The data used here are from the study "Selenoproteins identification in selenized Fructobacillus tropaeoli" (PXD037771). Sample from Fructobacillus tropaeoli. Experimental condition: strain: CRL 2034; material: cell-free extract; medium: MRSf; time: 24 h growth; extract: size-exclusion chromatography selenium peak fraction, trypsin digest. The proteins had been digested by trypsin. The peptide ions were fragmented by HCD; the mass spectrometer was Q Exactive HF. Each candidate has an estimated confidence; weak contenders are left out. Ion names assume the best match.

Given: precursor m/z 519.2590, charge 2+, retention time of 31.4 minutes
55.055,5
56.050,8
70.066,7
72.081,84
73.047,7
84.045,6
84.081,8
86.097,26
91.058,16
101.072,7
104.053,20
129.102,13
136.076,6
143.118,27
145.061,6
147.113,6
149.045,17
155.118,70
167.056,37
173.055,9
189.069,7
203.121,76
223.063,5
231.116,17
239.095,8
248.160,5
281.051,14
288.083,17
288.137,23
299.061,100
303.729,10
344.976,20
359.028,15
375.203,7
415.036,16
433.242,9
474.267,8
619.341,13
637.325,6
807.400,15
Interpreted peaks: {"147.113": "y1 +K", "248.160": "y2 +T", "433.242": "y4 +GQ", "619.341": "y6 +VS", "807.400": "y8 +GM", "231.116": "b2 +VM", "288.137": "b3 +G", "129.102": "y1-H2O", "203.121": "a2", "72.081": "Imm-V", "84.045": "Imm-Q-NH3", "84.081": "Imm-K-NH3", "101.072": "Imm-Q", "104.053": "Imm-M"}
Sequence: VMGMVSGQTK, 99%
Modifications: none
Formula: C42H76N12O14S2
Theoretical neutral mass: 1036.5045 Da
Mass error: -1.0 ppm
Matched intensity: 39%
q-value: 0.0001
Neutral mass: 1036.503 Da
Residues whose order the peaks leave open: V1-M2, V5-S6, G7-Q8